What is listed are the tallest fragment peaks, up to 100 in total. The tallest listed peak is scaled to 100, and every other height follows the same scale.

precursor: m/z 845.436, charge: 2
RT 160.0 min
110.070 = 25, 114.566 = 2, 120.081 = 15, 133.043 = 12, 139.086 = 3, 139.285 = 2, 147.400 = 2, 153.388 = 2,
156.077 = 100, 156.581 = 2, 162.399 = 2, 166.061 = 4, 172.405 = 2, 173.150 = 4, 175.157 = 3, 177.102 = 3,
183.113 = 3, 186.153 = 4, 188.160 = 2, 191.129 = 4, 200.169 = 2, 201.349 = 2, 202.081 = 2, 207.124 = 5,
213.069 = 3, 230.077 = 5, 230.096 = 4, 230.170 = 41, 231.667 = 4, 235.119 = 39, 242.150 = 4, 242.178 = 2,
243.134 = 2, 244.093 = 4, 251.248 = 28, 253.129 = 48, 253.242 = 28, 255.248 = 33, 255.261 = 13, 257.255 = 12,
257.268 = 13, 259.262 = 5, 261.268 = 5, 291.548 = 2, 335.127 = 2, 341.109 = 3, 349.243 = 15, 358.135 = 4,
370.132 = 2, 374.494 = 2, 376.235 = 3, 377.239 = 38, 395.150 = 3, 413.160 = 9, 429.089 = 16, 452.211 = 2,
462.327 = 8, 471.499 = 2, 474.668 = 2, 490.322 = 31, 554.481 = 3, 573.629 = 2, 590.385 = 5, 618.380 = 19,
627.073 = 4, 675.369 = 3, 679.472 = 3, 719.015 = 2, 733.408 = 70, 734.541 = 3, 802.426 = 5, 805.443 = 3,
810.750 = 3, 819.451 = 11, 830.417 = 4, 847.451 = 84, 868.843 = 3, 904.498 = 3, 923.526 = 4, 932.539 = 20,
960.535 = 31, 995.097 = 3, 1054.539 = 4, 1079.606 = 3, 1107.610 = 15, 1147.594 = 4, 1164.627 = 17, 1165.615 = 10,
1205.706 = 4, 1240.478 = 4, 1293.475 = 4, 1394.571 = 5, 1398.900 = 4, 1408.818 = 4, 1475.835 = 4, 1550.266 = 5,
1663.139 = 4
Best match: [TMT6plex]-FIQDNIFGIC[Carbamidomethyl]PH (prob. 0.99)
PTMs: a TMT 6/10/11-plex tag on the N-terminus and carbamidomethylation on C10
Calculated monoisotopic mass: 1688.8548 Da
Share of listed intensity explained: 67%
Bonds covered: 11 of 11
Peptide ends: one end was not made by the enzyme
Residues the ladder does not order: none
What each peak is: 156.077 y1; 253.129 y2; 413.160 y3; 377.239 b1; 490.322 b2; 618.380 b3; 733.408 b4; 847.451 b5; 960.535 b6; 1107.610 b7; 1164.627 b8; 235.119 y2-H2O; 395.150 y3-H2O; 830.417 b5-NH3; 1147.594 b8-NH3; 349.243 a1; 462.327 a2; 590.385 a3; 819.451 a5; 932.539 a6; 1079.606 a7; 202.081 internal DN-CO; 230.077 internal DN; 242.150 internal IQ; 244.093 internal QD; 358.135 internal QDN; 110.070 immonium H; 120.081 immonium F; 133.043 immonium C(cam); 230.170 intact tag

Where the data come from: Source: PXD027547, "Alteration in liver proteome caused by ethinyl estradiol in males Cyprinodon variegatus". Organism of origin: Cyprinodon variegatus. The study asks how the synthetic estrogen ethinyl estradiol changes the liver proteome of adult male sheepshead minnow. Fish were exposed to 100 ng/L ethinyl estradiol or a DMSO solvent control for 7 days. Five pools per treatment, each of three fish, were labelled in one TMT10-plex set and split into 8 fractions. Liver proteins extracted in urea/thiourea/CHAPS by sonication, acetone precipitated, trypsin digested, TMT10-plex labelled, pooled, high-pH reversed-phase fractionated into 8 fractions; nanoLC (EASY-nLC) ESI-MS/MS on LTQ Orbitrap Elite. Conditions of this sample: run type: fraction series; material: liver; sex: male; TMT mix: 5 ethinyl estradiol 100 ng/L pools and 5 solvent control (DMSO) pools; time: 7 days exposure. Digestion: trypsin. Instrument used: LTQ Orbitrap Elite.